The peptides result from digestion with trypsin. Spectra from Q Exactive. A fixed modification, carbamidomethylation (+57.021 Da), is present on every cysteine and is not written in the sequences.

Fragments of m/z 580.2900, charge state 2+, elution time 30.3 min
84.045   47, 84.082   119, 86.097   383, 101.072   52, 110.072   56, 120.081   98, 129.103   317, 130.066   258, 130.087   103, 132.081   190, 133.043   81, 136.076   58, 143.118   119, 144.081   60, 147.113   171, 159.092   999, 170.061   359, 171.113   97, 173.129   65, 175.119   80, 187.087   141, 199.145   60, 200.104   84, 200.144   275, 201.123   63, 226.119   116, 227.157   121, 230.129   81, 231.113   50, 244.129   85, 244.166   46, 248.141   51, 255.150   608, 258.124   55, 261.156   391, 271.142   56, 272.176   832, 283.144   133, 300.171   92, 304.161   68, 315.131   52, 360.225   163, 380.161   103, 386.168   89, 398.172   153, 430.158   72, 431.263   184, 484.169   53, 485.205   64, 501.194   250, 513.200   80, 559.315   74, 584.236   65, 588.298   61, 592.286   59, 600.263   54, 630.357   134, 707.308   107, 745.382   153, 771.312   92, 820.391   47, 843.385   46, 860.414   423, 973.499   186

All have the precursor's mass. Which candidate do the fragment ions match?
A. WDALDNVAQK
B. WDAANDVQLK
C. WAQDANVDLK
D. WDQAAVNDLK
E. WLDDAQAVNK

The answer is E.

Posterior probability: 99%
Ion assignments:
ion	m/z
y1	147.113
y2	261.156
y3	360.225
y4	431.263
y5	559.315
y6	630.357
y7	745.382
y8	860.414
y9	973.499
b2	300.171
y1-H2O	129.103
y1-NH3	130.087
y2-NH3	244.129
y8-NH3	843.385
a2	272.176
internal AV-CO	143.118
internal AV	171.113
internal AQ	200.104
internal AQA	271.142
internal DAQ	315.131
internal DAQA	386.168
internal DDAQ	430.158
imm Q-NH3	84.045
imm K-NH3	84.082
imm L/I	86.097
imm Q	101.072
imm W	159.092